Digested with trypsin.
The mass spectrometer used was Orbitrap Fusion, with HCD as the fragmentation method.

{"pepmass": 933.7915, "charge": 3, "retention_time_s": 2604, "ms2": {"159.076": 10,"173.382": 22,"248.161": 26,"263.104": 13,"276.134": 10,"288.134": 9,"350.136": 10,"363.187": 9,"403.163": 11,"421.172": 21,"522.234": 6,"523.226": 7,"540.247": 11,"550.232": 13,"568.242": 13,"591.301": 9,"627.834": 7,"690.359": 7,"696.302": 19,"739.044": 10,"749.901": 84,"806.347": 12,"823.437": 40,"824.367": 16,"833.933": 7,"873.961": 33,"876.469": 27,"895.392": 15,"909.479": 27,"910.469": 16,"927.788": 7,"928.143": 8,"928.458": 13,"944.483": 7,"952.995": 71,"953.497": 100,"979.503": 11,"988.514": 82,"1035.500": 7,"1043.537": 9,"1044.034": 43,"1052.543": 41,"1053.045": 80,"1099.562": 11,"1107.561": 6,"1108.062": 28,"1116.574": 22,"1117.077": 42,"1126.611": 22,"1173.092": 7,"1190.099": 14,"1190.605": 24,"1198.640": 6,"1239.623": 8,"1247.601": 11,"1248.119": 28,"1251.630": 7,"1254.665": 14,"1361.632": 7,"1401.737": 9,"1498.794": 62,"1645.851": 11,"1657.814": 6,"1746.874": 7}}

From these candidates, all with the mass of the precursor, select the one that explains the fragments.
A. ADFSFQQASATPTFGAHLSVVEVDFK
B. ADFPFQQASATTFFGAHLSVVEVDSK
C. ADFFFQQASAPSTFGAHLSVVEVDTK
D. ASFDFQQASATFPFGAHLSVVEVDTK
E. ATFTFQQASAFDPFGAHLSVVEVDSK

The answer is D, ASFDFQQASATFPFGAHLSVVEVDTK.

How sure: 99%
Assigned peaks:
- y2, 248.161
- y3, 363.187
- y5, 591.301
- y6, 690.359
- y8, 876.469
- y10, 1126.611
- y12, 1254.665
- y12 2+, 627.834
- y13, 1401.737
- y14, 1498.794
- y14 2+, 749.901
- y15, 1645.851
- y15 2+, 823.437
- y16 2+, 873.961
- y17 2+, 909.479
- y18 2+, 952.995
- y19 2+, 988.514
- y20 2+, 1052.543
- y21 2+, 1116.574
- y22 2+, 1190.099
- y23 2+, 1247.601
- b2, 159.076
- b4, 421.172
- b5, 568.242
- b6, 696.302
- b7, 824.367
- b8, 895.392
- y18-NH3 2+, 944.483
- y19-H2O 2+, 979.503
- y20-H2O 2+, 1043.537
- y20-NH3 2+, 1044.034
- y21-H2O 2+, 1107.561
- y21-NH3 2+, 1108.062
- b3-H2O, 288.134
- b4-H2O, 403.163
- b5-H2O, 550.232
- b7-H2O, 806.347
- a5, 540.247
- parent-H2O 3+, 927.788
- internal FD, 263.104
- internal FQ, 276.134
- internal SFD, 350.136
- y18 2+ 13C, 953.497
- y20 2+ 13C, 1053.045
- y21 2+ 13C, 1117.077
- y22 2+ 13C, 1190.605